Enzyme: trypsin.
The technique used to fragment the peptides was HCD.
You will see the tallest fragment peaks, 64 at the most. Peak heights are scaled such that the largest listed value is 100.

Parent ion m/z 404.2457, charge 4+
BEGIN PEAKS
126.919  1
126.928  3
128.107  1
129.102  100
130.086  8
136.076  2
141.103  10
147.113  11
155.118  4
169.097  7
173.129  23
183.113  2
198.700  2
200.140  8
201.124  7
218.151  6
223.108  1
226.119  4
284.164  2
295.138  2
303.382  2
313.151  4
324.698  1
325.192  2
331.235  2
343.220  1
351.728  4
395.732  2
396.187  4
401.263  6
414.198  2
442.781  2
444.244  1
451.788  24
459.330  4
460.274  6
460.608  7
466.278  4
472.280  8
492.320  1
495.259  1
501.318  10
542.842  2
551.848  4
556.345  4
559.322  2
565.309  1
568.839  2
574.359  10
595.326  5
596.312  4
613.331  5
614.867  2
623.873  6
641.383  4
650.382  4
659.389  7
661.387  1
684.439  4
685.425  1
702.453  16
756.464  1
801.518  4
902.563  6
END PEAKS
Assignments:
m/z 129.10: y1-H2O
m/z 130.09: y1-NH3
m/z 141.10: internal PA-CO
m/z 147.11: y1
m/z 169.10: internal PA
m/z 183.11: b2-NH3
m/z 200.14: b2
m/z 201.12: y2-NH3
m/z 218.15: y2
m/z 226.12: internal PAG
m/z 313.15: internal PAGS
m/z 331.24: y3
m/z 343.22: y6-NH3²⁺
m/z 351.73: y6²⁺
m/z 401.26: y7²⁺
m/z 414.20: internal PAGST
m/z 442.78: y8-H2O²⁺
m/z 444.24: internal TVKD
m/z 451.79: y8²⁺
m/z 459.33: y4
m/z 466.28: b14³⁺
m/z 472.28: y14³⁺
m/z 492.32: y9-H2O²⁺
m/z 495.26: b6-NH3
m/z 501.32: y9²⁺
m/z 542.84: y10-H2O²⁺
m/z 551.85: y10²⁺
m/z 556.35: y5-H2O
m/z 574.36: y5
m/z 595.33: b7-H2O
m/z 596.31: b7-NH3
m/z 613.33: b7
m/z 614.87: y12-H2O²⁺
m/z 623.87: y12²⁺
m/z 650.38: y13-H2O²⁺
m/z 659.39: y13²⁺
m/z 684.44: y6-H2O
m/z 685.43: y6-NH3
m/z 702.45: y6
m/z 801.52: y7
m/z 902.56: y8
Rank 1: AKPAGSTVTVKDKLAK, probability 99%
Elemental formula: C71H128N20O22 | Share of listed intensity explained: 81% | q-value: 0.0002 | Observed mass: 1612.954 Da